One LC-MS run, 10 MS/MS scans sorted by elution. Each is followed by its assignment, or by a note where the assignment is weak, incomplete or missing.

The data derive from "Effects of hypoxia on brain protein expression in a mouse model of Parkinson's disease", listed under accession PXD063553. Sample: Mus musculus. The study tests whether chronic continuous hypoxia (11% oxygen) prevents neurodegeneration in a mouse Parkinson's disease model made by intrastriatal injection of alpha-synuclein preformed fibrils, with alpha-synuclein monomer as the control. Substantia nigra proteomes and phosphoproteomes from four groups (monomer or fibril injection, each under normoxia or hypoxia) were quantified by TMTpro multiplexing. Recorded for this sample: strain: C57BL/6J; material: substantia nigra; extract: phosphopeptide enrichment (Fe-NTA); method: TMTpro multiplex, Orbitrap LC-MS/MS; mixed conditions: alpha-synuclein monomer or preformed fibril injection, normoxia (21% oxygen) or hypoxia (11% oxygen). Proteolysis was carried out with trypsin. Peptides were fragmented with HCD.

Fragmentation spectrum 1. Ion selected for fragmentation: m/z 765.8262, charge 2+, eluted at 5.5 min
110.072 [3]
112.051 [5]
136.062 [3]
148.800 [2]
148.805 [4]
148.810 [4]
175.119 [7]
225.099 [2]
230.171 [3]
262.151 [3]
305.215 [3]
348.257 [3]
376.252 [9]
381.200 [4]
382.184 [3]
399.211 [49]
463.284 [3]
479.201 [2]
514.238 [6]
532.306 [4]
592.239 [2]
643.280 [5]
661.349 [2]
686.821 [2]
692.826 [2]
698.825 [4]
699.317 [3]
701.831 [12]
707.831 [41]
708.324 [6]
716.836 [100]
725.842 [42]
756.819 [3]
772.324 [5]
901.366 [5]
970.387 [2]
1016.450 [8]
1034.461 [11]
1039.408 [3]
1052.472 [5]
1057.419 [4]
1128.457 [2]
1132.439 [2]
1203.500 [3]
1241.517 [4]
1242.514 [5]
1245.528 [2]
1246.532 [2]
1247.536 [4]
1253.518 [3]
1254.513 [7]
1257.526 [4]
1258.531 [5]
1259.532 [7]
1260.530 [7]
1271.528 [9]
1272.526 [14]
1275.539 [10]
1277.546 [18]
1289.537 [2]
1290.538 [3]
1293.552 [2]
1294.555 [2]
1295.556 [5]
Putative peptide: [+304.2071]-ASS[+79.9663]EEEDHSR 98%
Mods: a TMTpro tag on the N-terminus and phosphorylation on S3
Bond coverage: 9 of 9
Species: Mus musculus
Measured neutral mass: 1529.638 Da
Peak identities: 110.07 (H immonium) | 175.12 (y1) | 225.10 (int(HS)) | 262.15 (y2) | 305.22 (intact tag) | 348.26 (a1) | 376.25 (b1) | 381.20 (y3-H2O) | 382.18 (y3-NH3) | 399.21 (y3) | 463.28 (b2) | 514.24 (y4) | 532.31 (b3-H3PO4) | 643.28 (y5) | 661.35 (b4-H3PO4) | 716.84 (precursor-H3PO4(2+)) | 756.82 (precursor-H2O(2+)) | 772.32 (y6) | 901.37 (y7) | 970.39 (y8-H3PO4) | 1034.46 (b7-H3PO4) | 1057.42 (y9-H3PO4) | 1132.44 (b7)

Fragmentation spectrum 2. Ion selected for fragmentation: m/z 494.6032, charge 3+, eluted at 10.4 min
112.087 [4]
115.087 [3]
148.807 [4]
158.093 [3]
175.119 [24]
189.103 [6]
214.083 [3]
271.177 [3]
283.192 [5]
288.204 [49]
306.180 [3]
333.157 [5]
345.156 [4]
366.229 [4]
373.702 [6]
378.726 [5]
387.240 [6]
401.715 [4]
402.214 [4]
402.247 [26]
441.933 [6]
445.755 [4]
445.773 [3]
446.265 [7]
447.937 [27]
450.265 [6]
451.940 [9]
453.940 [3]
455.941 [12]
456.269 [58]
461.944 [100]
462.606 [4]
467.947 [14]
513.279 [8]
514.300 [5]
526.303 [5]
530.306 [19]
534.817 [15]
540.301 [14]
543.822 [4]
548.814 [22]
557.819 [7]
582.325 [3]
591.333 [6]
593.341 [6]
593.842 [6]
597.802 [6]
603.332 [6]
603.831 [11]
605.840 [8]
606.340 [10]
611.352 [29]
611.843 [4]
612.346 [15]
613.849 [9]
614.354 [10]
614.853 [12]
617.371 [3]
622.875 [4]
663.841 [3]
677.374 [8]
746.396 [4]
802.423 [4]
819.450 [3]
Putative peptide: [+304.2071]-RS[+79.9663]SRPPEIR 60%; [+304.2071]-RSS[+79.9663]RPPEIR 40%
Species: Mus musculus
Measured neutral mass: 1480.788 Da
Peak identities, assuming the first: 112.09 (R-NH3 immonium) | 158.09 (y1-NH3) | 175.12 (y1) | 271.18 (y2-NH3) | 288.20 (y2) | 306.18 (y5(2+)) | 387.24 (b4-H3PO4(2+)) | 461.94 (precursor-H3PO4(3+)) | 514.30 (y4) | 548.81 (b7-H3PO4(2+)) | 593.34 (y5-H2O) | 597.80 (b7(2+)) | 611.35 (y5) | 617.37 (b3-H3PO4)

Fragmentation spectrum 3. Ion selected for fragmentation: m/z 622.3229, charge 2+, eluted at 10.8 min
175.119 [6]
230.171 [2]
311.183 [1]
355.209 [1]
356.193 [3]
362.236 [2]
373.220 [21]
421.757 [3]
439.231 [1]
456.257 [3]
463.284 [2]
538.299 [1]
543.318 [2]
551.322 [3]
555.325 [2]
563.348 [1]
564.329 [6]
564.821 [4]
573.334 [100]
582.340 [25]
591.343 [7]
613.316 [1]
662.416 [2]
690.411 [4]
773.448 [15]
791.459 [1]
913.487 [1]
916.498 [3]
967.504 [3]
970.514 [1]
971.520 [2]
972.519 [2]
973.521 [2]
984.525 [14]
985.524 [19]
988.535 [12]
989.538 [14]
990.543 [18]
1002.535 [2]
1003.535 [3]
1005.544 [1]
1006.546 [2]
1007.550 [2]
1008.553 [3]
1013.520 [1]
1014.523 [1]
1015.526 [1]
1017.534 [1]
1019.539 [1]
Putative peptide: [+304.2071]-GTQVT[+79.9663]PTR 98%
Mods: a TMTpro tag on the N-terminus and phosphorylation on T5
Bond coverage: 6 of 7
Species: Mus musculus
Measured neutral mass: 1242.631 Da
Peak identities: 175.12 (y1) | 355.21 (y3-H2O) | 356.19 (y3-NH3) | 362.24 (b1) | 373.22 (y3) | 456.26 (y4-H3PO4) | 463.28 (b2) | 555.33 (y5-H3PO4) | 563.35 (a3) | 573.33 (precursor-H3PO4(2+)) | 591.34 (b3) | 613.32 (precursor-H2O(2+)) | 662.42 (a4) | 690.41 (b4) | 773.45 (b5-H3PO4)

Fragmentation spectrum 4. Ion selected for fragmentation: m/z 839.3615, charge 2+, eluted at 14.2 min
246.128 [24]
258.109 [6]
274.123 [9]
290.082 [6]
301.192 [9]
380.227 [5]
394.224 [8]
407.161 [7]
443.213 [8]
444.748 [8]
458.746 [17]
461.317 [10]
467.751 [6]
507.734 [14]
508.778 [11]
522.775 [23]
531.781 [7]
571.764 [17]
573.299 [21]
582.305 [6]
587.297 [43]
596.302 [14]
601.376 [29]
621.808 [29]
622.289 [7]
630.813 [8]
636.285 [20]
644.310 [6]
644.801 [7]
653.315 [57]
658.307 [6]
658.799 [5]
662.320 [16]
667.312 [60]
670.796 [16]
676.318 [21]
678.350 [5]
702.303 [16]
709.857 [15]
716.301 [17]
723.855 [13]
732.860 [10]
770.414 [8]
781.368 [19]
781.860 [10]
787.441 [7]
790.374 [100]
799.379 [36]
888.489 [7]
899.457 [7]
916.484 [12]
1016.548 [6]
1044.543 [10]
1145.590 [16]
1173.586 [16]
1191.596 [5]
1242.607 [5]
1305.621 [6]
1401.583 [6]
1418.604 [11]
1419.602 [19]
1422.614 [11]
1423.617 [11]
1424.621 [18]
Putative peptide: [+304.2071]-RAS[+79.9663]GEEQEC[+57.0215]LD 99%
Mods: a TMTpro tag on the N-terminus, phosphorylation on S3 and carbamidomethylation on C9
Bond coverage: 6 of 10
Species: Mus musculus
Measured neutral mass: 1676.708 Da
Peak identities: 246.13 (int(C[+57.0215]L-CO)) | 258.11 (int(EQ)) | 274.12 (int(C[+57.0215]L)) | 290.08 (int(EC[+57.0215])) | 394.22 (b5-H3PO4(2+)) | 407.16 (y3) | 443.21 (b5(2+)) | 458.75 (b6-H3PO4(2+)) | 461.32 (b1) | 507.73 (b6(2+)) | 522.78 (b7-H3PO4(2+)) | 571.76 (b7(2+)) | 587.30 (b8-H3PO4(2+)) | 601.38 (b3-H3PO4) | 636.29 (b8(2+)) | 667.31 (b9-H3PO4(2+)) | 716.30 (b9(2+)) | 723.86 (b10-H3PO4(2+)) | 787.44 (b5-H3PO4) | 790.37 (precursor-H3PO4(2+)) | 916.48 (b6-H3PO4) | 1044.54 (b7-H3PO4) | 1173.59 (b8-H3PO4)

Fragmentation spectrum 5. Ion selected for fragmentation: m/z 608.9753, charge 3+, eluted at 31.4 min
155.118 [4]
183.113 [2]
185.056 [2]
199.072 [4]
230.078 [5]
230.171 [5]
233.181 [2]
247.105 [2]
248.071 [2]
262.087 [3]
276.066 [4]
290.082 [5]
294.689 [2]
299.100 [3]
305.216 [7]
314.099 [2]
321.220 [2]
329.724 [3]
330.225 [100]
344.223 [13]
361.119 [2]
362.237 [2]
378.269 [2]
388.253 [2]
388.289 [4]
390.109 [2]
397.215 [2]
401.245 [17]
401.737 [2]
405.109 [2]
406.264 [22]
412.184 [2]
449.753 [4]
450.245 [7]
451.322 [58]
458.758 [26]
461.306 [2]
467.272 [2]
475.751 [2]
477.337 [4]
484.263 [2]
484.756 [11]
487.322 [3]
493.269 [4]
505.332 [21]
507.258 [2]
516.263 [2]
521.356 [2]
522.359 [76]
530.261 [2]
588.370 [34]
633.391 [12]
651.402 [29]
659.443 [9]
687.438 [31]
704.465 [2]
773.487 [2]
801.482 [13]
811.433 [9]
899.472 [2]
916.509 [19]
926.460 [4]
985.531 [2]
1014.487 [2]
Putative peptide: [+304.2071]-TVT[+79.9663]VNDC[+57.0215]EAK[+304.2071] 99%
Mods: a TMTpro tag on the N-terminus, phosphorylation on T3, carbamidomethylation on C7 and a TMTpro tag on K10
Bond coverage: 7 of 9
Species: Mus musculus
Measured neutral mass: 1823.904 Da
Peak identities: 230.08 (int(ND)) | 248.07 (int(DC[+57.0215]-CO)) | 262.09 (int(C[+57.0215]E-CO)) | 276.07 (int(DC[+57.0215])) | 290.08 (int(C[+57.0215]E)) | 305.22 (intact tag) | 361.12 (int(C[+57.0215]EA)) | 378.27 (a1) | 390.11 (int(NDC[+57.0215])) | 397.22 (y4-H2O(2+)) | 405.11 (int(DC[+57.0215]E)) | 406.26 (b1) | 451.32 (y1) | 477.34 (a2) | 487.32 (b2-H2O) | 505.33 (b2) | 522.36 (y2) | 588.37 (b3-H3PO4) | 633.39 (y3-H2O) | 651.40 (y3) | 687.44 (b4-H3PO4) | 801.48 (b5-H3PO4) | 811.43 (y4) | 916.51 (b6-H3PO4) | 926.46 (y5) | 1014.49 (b6)

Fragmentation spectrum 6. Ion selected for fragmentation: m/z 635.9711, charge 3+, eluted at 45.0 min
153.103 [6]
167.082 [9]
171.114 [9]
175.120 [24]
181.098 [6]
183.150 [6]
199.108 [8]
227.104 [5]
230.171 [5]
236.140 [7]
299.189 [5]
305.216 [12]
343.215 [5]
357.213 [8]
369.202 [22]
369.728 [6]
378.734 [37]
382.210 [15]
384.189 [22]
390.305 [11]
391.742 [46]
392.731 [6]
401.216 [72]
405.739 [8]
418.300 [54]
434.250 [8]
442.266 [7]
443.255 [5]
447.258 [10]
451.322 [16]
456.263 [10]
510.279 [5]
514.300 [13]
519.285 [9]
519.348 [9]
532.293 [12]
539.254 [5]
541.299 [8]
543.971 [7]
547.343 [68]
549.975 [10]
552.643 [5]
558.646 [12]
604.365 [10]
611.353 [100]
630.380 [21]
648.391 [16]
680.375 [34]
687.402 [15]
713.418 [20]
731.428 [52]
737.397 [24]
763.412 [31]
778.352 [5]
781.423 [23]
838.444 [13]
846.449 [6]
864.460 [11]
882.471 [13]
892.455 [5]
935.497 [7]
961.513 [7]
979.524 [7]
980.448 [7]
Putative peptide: [+304.2071]-LETT[+79.9663]PTTS[+79.9663]PLPER 98%
Mods: a TMTpro tag on the N-terminus, phosphorylation on T4 and phosphorylation on S8
Bond coverage: 10 of 12
Species: Mus musculus
Measured neutral mass: 1904.891 Da
Peak identities: 171.11 (int(PT-CO)) | 175.12 (y1) | 181.10 (int(PT-H2O)) | 199.11 (int(PT)) | 227.10 (int(PE)) | 305.22 (intact tag) | 384.19 (y3-NH3) | 390.31 (a1) | 401.22 (y3) | 418.30 (b1) | 514.30 (y4) | 519.35 (a2) | 539.25 (y9(2+)) | 547.34 (b2) | 611.35 (y5) | 630.38 (b3-H2O) | 648.39 (b3) | 680.38 (y6-H3PO4) | 731.43 (b4-H3PO4) | 778.35 (y6) | 781.42 (y7-H3PO4) | 882.47 (y8-H3PO4) | 979.52 (y9-H3PO4) | 980.45 (y8)

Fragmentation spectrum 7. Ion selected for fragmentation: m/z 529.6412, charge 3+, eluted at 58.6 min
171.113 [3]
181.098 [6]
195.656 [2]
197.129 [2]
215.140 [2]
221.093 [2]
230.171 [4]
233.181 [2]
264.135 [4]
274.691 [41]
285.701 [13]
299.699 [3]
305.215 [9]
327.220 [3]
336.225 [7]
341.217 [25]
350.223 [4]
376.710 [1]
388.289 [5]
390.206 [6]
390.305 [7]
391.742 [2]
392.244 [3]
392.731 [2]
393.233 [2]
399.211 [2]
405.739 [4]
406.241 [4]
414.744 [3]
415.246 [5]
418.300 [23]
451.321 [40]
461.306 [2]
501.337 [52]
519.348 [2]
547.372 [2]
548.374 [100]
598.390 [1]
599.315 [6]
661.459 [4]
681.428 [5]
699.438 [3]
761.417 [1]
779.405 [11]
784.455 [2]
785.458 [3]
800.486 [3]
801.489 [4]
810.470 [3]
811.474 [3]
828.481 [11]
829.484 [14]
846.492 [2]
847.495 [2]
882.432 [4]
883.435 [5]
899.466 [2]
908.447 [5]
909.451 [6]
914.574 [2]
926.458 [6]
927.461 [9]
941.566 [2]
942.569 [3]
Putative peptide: [+304.2071]-IT[+79.9663]PTELPK[+304.2071] 99%
Mods: a TMTpro tag on the N-terminus, phosphorylation on T2 and a TMTpro tag on K8
Bond coverage: 5 of 7
Species: Mus musculus
Measured neutral mass: 1585.902 Da
Peak identities: 274.69 (y2(2+)) | 305.22 (intact tag) | 390.31 (a1) | 418.30 (b1) | 451.32 (y1) | 501.34 (b2-H3PO4) | 548.37 (y2) | 598.39 (b3-H3PO4) | 599.32 (b2) | 661.46 (y3) | 699.44 (b4-H3PO4) | 779.41 (b4-H2O) | 828.48 (b5-H3PO4) | 908.45 (b5-H2O) | 926.46 (b5) | 941.57 (b6-H3PO4)

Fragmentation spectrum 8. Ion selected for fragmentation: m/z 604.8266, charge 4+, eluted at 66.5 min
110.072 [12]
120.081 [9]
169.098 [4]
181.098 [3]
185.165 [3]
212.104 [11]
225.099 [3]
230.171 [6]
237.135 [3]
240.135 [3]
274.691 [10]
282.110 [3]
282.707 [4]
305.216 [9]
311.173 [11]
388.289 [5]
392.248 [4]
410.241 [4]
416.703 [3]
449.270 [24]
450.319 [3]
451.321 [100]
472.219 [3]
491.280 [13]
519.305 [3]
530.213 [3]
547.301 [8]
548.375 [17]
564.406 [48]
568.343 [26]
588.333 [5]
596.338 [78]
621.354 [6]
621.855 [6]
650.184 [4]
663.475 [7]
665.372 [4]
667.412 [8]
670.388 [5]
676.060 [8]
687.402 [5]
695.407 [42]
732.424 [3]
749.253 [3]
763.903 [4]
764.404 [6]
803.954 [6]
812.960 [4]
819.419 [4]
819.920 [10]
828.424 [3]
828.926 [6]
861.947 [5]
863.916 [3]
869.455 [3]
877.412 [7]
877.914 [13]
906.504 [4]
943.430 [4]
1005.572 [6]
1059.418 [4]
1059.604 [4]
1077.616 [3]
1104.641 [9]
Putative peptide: [+304.2071]-SGFVPNVVHSS[+79.9663]EEVIK[+304.2071] 50%; [+304.2071]-SGFVPNVVHS[+79.9663]SEEVIK[+304.2071] 50%
Species: Mus musculus
Measured neutral mass: 2415.277 Da
Peak identities, assuming the first: 110.07 (H immonium) | 120.08 (F immonium) | 212.10 (int(PN)) | 225.10 (int(HS)) | 237.14 (int(VH)) | 282.71 (y2(2+)) | 305.22 (intact tag) | 311.17 (int(VPN)) | 392.25 (b1) | 410.24 (int(VPNV)) | 449.27 (b2) | 451.32 (y1) | 547.30 (int(PNVVH)) | 564.41 (y2) | 568.34 (a3) | 596.34 (b3) | 621.35 (b9(2+)) | 621.86 (b9(2+)+i) | 663.48 (y3) | 667.41 (a4) | 695.41 (b4) | 763.90 (b12-H3PO4(2+)) | 764.40 (b12-H3PO4(2+)+i) | 828.42 (b13-H3PO4(2+)) | 828.93 (b13-H3PO4(2+)+i) | 877.41 (b13(2+)) | 877.91 (b13(2+)+i) | 906.50 (b6) | 1005.57 (b7) | 1077.62 (y7-H3PO4) | 1104.64 (b8)

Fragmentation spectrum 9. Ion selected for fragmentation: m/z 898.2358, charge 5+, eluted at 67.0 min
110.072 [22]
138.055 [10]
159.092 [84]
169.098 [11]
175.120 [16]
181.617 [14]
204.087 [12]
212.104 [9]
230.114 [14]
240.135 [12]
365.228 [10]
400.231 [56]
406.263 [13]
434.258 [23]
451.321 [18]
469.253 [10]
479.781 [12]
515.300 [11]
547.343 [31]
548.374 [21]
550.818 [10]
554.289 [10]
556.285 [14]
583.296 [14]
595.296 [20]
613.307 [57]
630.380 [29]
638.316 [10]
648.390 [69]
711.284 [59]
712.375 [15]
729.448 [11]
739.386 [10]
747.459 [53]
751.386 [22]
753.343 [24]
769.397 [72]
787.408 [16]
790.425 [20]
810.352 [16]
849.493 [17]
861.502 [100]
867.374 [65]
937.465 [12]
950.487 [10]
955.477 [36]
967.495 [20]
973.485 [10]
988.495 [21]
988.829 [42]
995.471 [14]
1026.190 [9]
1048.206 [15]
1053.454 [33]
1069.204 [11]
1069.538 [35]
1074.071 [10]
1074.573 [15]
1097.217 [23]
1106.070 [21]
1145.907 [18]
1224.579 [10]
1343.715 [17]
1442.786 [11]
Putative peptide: [+304.2071]-ELTVNPAAAGDVHPIM[+15.9949]HHPPSQIDDLETQWGVGSS[+79.9663]PQR 95%
Mods: a TMTpro tag on the N-terminus, oxidation on M16 and phosphorylation on S35
Bond coverage: 18 of 37
Species: Mus musculus
Measured neutral mass: 4486.143 Da
Peak identities: 110.07 (H immonium) | 159.09 (W immonium) | 169.10 (int(PA)) | 175.12 (y1) | 212.10 (int(NP)) | 230.11 (int(TQ)) | 240.14 (int(PAA)) | 400.23 (y3) | 406.26 (a1) | 434.26 (b1) | 469.25 (y4-H3PO4) | 547.34 (b2) | 556.29 (y5-H3PO4) | 613.31 (y6-H3PO4) | 630.38 (b3-H2O) | 638.32 (int(PPSQID)) | 648.39 (b3) | 711.28 (y6) | 712.38 (y7-H3PO4) | 729.45 (b4-H2O) | 747.46 (b4) | 769.40 (y8-H3PO4) | 790.43 (b13(2+)) | 810.35 (y7) | 861.50 (b5) | 867.37 (y8) | 955.48 (y9-H3PO4) | 988.50 (b25(3+)) | 988.83 (b25(3+)+i) | 1026.19 (b26(3+)) | 1053.45 (y9) | 1069.20 (b27(3+)) | 1069.54 (b27(3+)+i) | 1106.07 (b18(2+)) | 1343.72 (b11) | 1442.79 (b12)

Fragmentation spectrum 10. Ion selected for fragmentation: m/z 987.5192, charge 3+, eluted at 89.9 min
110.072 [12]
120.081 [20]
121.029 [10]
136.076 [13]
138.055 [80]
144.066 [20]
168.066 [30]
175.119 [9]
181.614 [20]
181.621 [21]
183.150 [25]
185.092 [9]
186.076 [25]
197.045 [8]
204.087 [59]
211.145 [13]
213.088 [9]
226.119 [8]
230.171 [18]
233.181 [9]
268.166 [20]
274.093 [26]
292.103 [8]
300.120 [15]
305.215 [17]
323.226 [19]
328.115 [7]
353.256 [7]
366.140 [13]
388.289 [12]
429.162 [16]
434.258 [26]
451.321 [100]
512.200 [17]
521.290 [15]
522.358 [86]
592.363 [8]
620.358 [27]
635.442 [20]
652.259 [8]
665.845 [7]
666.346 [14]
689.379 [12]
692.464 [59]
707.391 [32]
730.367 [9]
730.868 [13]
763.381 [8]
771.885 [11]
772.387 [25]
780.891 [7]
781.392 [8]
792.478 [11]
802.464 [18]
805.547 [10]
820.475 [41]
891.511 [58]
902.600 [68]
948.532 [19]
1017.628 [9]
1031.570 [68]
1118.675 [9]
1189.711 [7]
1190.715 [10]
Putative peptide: [+304.2071]-ESVSLAGT[+79.9663]PSDETLATDPLGLAK[+304.2071] 90%; [+304.2071]-ESVSLAGTPS[+79.9663]DETLATDPLGLAK[+304.2071] 10%
Mods: a TMTpro tag on the N-terminus, phosphorylation on T8 and a TMTpro tag on K23
Bond coverage: 16 of 22
Species: Mus musculus
Measured neutral mass: 2959.536 Da
Peak identities, assuming the first: 183.15 (int(PL-CO)) | 185.09 (int(PS)) | 211.15 (int(PL)) | 213.09 (int(DP)) | 268.17 (int(PLG)) | 300.12 (int(PSD)) | 305.22 (intact tag) | 429.16 (int(PSDE)) | 434.26 (b1) | 451.32 (y1) | 521.29 (b2) | 522.36 (y2) | 592.36 (a3) | 620.36 (b3) | 635.44 (y3) | 689.38 (b4-H2O) | 692.46 (y4) | 707.39 (b4) | 792.48 (a5) | 802.46 (b5-H2O) | 805.55 (y5) | 820.48 (b5) | 891.51 (b6) | 902.60 (y6) | 948.53 (b7) | 1017.63 (y7) | 1031.57 (b8-H3PO4) | 1118.68 (y8) | 1189.71 (y9) | 1190.72 (y9+i)